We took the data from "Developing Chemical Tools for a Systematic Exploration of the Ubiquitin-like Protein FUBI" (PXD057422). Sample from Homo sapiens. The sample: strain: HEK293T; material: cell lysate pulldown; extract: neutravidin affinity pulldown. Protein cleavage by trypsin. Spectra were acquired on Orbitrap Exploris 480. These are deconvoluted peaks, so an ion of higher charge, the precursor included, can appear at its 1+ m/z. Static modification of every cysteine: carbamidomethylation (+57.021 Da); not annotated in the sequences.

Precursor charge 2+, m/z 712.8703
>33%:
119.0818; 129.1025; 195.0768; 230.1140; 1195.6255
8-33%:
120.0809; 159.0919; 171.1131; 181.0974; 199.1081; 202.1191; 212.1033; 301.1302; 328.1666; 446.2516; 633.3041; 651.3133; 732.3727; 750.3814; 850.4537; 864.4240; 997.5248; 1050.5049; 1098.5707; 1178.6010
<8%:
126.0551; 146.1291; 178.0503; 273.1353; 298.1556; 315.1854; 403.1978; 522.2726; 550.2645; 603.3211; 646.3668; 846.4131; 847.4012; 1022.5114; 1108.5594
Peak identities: none
Hits: no reliable match
Precursor neutral mass: 1423.726 Da